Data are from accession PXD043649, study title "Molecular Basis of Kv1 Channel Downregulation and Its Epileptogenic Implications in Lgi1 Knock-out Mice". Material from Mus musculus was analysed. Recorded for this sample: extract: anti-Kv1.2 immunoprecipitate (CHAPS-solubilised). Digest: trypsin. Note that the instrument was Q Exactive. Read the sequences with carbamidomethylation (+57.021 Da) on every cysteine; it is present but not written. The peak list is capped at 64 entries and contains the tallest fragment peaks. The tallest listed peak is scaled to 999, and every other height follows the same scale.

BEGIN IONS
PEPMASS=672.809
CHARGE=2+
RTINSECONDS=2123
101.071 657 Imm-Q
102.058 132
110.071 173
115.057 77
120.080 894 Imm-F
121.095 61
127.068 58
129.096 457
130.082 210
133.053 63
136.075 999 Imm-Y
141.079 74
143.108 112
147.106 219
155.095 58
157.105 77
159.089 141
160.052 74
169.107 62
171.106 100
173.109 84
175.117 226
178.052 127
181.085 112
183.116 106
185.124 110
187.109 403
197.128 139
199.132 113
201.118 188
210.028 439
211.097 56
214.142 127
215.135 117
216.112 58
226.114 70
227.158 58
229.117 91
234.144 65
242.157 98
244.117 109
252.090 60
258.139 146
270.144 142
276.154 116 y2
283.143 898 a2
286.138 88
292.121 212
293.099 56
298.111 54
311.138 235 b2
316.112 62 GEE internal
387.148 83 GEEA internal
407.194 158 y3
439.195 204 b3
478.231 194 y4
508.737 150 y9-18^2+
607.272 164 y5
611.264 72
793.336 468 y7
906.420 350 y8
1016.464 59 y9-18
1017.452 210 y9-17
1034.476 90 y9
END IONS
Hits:
* FYQLGEEAMEK (0.99)
Modified residues: none
Molecular formula: C60H89N13O20S
Calculated mass: 1343.6068 Da
Share of listed intensity explained: 50%
Bond coverage: 7 of 10
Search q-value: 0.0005
Protein: Potassium voltage-gated channel subfamily A member 3 (Kcna3, P16390)
Precursor neutral mass: 1343.603 Da
Order not fixed by the main ion series: F1-Y2, G5-E6, E10-K11